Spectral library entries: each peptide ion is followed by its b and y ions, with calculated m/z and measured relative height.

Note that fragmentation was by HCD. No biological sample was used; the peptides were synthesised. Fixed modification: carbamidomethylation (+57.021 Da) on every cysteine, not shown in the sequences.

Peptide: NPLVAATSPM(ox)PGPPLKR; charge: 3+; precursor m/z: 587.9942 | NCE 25
- 175.119; 2 (y1)
- 212.103; 11 (b2)
- 305.705; 1 (y5++)
- 325.187; 27 (b3)
- 382.742; 7 (y7++)
- 424.255; 18 (b4)
- 495.293; 7 (b5)
- 504.787; 17 (y9++)
- 513.351; 1 (y4)
- 548.303; 9 (y10++)
- 566.330; 5 (b6)
- 598.826; 16 (y11++)
- 610.404; 4 (y5)
- 634.345; 32 (y12++)
- 669.864; 100 (y13++)
- 719.398; 52 (y14++)
- 754.409; 2 (b8)
- 764.478; 18 (y7)
- 775.940; 11 (y15++)
- 824.466; 1 (y16++)
- 911.513; 1 (y8)
- 998.498; 1 (b10)
- 1008.566; 2 (y9)

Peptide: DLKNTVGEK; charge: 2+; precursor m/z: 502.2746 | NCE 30
- 147.113; 39 (y1)
- 229.118; 10 (b2)
- 276.155; 6 (y2)
- 333.177; 45 (y3)
- 357.213; 5 (b3)
- 364.701; 1 (b7++)
- 388.219; 75 (y7++)
- 432.245; 13 (y4)
- 444.761; 89 (y8++)
- 471.256; 8 (b4)
- 533.293; 21 (y5)
- 572.304; 6 (b5)
- 647.336; 100 (y6)
- 671.372; 7 (b6)
- 728.394; 2 (b7)
- 775.431; 62 (y7)
- 857.436; 7 (b8)

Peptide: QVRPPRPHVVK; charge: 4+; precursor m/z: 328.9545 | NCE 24
- 147.113; 100 (y1)
- 173.128; 37 (y3++)
- 246.181; 71 (y2)
- 310.527; 29 (y8+++)
- 345.250; 30 (y3)
- 362.561; 38 (y9+++)
- 384.235; 17 (b3)
- 389.568; 21 (b10+++)
- 395.584; 41 (y10+++)
- 416.761; 48 (y7++)
- 465.288; 17 (y8++)
- 484.780; 28 (b8++)

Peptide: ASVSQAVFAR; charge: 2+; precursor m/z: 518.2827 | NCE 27
- 159.076; 12 (b2)
- 175.119; 7 (y1)
- 246.156; 7 (y2)
- 258.145; 6 (b3)
- 345.177; 9 (b4)
- 346.198; 5 (y6++)
- 389.714; 8 (y7++)
- 393.224; 26 (y3)
- 439.248; 8 (y8++)
- 473.235; 3 (b5)
- 482.764; 2 (y9++)
- 492.293; 28 (y4)
- 544.273; 3 (b6)
- 563.330; 54 (y5)
- 643.341; 1 (b7)
- 691.389; 33 (y6)
- 778.421; 100 (y7)
- 790.409; 1 (b8)
- 861.446; 1 (b9)
- 877.489; 14 (y8)
- 964.521; 2 (y9)

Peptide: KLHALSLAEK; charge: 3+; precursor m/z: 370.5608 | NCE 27
- 147.113; 43 (y1)
- 174.100; 2 (y3++)
- 190.126; 7 (b3++)
- 225.645; 8 (b4++)
- 230.642; 6 (y4++)
- 242.186; 3 (b2)
- 274.158; 2 (y5++)
- 276.155; 27 (y2)
- 282.187; 12 (b5++)
- 325.703; 8 (b6++)
- 330.700; 2 (y6++)
- 347.193; 83 (y3)
- 366.219; 1 (y7++)
- 379.245; 29 (b3)
- 382.245; 8 (b7++)
- 417.763; 5 (b8++)
- 434.748; 14 (y8++)
- 450.282; 31 (b4)
- 460.277; 34 (y4)
- 482.285; 3 (b9++)
- 491.290; 10 (y9++)
- 547.309; 100 (y5)
- 563.366; 4 (b5)
- 650.398; 6 (b6)
- 660.393; 14 (y6)
- 731.430; 9 (y7)
- 763.482; 3 (b7)
- 834.520; 2 (b8)
- 868.489; 1 (y8)

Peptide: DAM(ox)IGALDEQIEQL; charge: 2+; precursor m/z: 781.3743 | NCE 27
- 132.102; 15 (y1)
- 187.071; 6 (b2)
- 260.160; 65 (y2)
- 334.107; 100 (b3)
- 389.203; 25 (y3)
- 447.191; 26 (b4)
- 502.287; 11 (y4)
- 504.212; 22 (b5)
- 575.249; 76 (b6)
- 630.346; 11 (y5)
- 688.333; 48 (b7)
- 803.360; 17 (b8)
- 874.415; 12 (y7)
- 932.403; 20 (b9)
- 987.499; 12 (y8)
- 1058.536; 4 (y9)
- 1060.462; 48 (b10)
- 1115.558; 16 (y10)
- 1173.546; 35 (b11)
- 1228.642; 6 (y11)
- 1302.588; 14 (b12)

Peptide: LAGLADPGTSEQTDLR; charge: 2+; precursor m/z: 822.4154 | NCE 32
- 175.119; 3 (y1)
- 185.128; 10 (b2)
- 242.150; 41 (b3)
- 288.203; 24 (y2)
- 355.234; 6 (b4)
- 403.230; 1 (y3)
- 426.271; 2 (b5)
- 504.278; 2 (y4)
- 541.298; 5 (b6)
- 552.270; 15 (y10++)
- 609.784; 2 (y11++)
- 632.336; 4 (y5)
- 638.351; 1 (b7)
- 695.372; 1 (b8)
- 701.844; 1 (y13++)
- 761.379; 3 (y6)
- 796.420; 1 (b9)
- 848.411; 8 (y7)
- 883.452; 1 (b10)
- 949.458; 4 (y8)
- 1006.480; 8 (y9)
- 1103.533; 100 (y10)
- 1218.560; 15 (y11)
- 1289.597; 13 (y12)
- 1402.681; 1 (y13)
- 1459.702; 2 (y14)
- 1530.740; 1 (y15)

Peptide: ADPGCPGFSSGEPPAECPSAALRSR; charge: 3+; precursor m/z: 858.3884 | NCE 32
- 175.119; 4 (y1)
- 187.071; 2 (b2)
- 262.151; 1 (y2)
- 284.124; 1 (b3)
- 341.146; 4 (b4)
- 429.251; 1 (y8++)
- 501.176; 11 (b5)
- 509.267; 4 (y9++)
- 573.788; 1 (y10++)
- 609.306; 1 (y11++)
- 657.833; 3 (y12++)
- 706.359; 46 (y13++)
- 770.880; 2 (y14++)
- 799.391; 8 (y15++)
- 842.907; 12 (y16++)
- 857.495; 3 (y8)
- 886.423; 21 (y17++)
- 959.957; 7 (y18++)
- 976.383; 2 (b10)
- 988.468; 12 (y19++)
- 1017.526; 3 (y9)
- 1036.995; 100 (y20++)
- 1117.010; 4 (y21++)
- 1145.521; 9 (y22++)
- 1194.047; 4 (y23++)
- 1314.658; 1 (y12)
- 1411.711; 5 (y13)